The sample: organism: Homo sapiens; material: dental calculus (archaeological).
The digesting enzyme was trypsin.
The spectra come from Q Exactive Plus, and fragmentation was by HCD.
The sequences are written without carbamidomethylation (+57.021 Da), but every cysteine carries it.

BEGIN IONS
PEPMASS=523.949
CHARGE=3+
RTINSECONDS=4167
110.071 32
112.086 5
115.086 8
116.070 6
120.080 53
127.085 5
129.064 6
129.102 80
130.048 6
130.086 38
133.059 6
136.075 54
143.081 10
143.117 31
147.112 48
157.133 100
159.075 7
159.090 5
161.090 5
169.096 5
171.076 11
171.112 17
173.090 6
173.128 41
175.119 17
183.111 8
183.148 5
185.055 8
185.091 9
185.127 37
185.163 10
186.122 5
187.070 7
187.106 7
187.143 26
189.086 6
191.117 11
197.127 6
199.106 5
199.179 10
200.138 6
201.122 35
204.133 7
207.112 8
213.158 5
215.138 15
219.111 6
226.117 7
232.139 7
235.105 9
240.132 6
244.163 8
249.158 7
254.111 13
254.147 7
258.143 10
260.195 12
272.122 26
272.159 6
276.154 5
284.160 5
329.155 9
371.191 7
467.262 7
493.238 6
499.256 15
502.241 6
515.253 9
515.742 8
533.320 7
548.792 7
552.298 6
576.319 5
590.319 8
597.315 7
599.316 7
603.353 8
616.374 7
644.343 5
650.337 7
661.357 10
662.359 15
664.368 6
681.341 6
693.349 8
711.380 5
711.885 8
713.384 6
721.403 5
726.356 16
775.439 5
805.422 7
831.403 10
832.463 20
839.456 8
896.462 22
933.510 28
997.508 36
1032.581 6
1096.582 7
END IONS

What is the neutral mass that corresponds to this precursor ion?
The calculation (m/z − 1.00728) × 3 returns 1568.825 Da.

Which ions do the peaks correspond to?
112.086	R-NH3 immonium
120.080	F immonium
129.102	y1-H2O
130.086	y1-NH3
147.112	y1
157.133	a2
185.127	b2
240.132	internal-VTG-H2O
244.163	a3
254.147	b3-H2O
258.143	internal-VTG
272.159	b3
467.262	y8-CH4SO++
499.256	y8++
533.320	y4-CH4SO
548.792	y9++
597.315	y4
599.316	y10++
661.357	y12-CH4SO++
662.359	y5-CH4SO
693.349	y12++
713.384	b8-H2O
726.356	y5
775.439	y6-CH4SO
832.463	y7-CH4SO
896.462	y7
933.510	y8-CH4SO
997.508	y8
1032.581	y9-CH4SO
1096.582	y9

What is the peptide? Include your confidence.
ALSTTVTGIEM[Oxidation]FRK
Posterior probability: 0.99
Close rivals: none

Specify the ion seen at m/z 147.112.
It is y1 at m/z 147.112: the last residue (K), charge 1+.

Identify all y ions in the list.
y1, y4, y5, y7, y8, y9, y10 and y12.

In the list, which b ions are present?
b2 and b3.